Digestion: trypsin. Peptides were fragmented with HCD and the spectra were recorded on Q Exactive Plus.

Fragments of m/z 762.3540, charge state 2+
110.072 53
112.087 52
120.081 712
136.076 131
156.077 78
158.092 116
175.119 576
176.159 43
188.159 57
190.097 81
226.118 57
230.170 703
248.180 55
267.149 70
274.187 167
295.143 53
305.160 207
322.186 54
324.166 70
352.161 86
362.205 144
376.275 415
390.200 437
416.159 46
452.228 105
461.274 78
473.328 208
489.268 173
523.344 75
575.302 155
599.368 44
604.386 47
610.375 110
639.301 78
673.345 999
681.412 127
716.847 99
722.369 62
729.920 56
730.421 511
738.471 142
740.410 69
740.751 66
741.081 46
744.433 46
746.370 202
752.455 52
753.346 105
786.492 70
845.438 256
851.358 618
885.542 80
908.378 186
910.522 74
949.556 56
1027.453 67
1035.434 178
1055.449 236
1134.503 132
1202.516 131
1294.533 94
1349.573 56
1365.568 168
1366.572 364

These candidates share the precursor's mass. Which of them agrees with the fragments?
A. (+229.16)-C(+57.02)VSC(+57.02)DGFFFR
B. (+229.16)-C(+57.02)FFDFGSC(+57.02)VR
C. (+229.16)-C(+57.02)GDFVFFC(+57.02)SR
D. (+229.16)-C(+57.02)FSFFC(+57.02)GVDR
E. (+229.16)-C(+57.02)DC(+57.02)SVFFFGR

Answer: A
Count of matched b and y ions: 12 for A, 5 for B, 4 for C, 5 for D and 6 for E.

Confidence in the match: confident
Explained peaks: 175.119 y1+ | 322.186 y2+ | 673.345 y5+ | 1035.434 y8+ | 1134.503 y9+ | 390.200 b1+ | 489.268 b2+ | 851.358 b5+ | 908.378 b6+ | 1055.449 b7+ | 1202.516 b8+ | 1349.573 b9+ | 158.092 y1-NH3+ | 305.160 y2-NH3+ | 452.228 y3-NH3+ | 362.205 a1+ | 461.274 a2+ | 1027.453 a7+ | 753.346 parent-H2O++ | 267.149 internal FF-CO | 295.143 internal FF | 112.087 immonium R-NH3 | 120.081 immonium F | 230.170 whole tag